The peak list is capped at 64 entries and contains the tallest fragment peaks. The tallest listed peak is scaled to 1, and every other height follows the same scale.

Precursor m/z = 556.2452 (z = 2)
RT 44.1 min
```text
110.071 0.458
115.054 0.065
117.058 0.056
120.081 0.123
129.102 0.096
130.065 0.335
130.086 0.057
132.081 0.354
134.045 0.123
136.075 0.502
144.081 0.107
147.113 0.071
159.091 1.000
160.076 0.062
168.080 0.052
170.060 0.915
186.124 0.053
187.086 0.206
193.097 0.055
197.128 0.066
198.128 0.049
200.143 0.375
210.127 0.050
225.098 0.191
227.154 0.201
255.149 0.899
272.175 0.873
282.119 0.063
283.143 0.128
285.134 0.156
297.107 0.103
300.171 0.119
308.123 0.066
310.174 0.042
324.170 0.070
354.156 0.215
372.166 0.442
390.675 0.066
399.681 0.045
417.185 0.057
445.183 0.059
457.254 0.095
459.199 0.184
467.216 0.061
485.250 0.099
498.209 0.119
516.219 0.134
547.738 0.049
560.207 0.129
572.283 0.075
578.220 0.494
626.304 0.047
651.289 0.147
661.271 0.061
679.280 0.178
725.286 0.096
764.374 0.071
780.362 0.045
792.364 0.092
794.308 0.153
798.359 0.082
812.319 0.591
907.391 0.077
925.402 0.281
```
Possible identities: {"WLSFHSGYD": "high, 99%"}
Molecular formula: C53H66N12O15
Monoisotopic mass: 1110.4771 Da
Mass error: -1.1 ppm
Backbone bonds with an ion: 6 of 8
Measured neutral mass: 1110.476 Da
Residues whose order the peaks leave open: H5-G7
Marked peaks: 159.091 immonium W; 272.175 a2; 812.319 y7; 136.075 immonium Y; 578.220 y5; 110.071 immonium H; 372.166 int SFH; 925.402 y8; 354.156 int SFH-H2O; 225.098 int HS; 459.199 int SFHS; 285.134 int FH; 794.308 y7-H2O; 560.207 y5-H2O; 134.045 y1; 120.081 immonium F; 300.171 b2; 297.107 y2; 485.250 int LSFH; 725.286 y6; 907.391 y8-H2O; 308.123 int SGY; 282.119 int HSG; 445.183 int HSGY

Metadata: Source species: Homo sapiens. Fragmentation | HCD.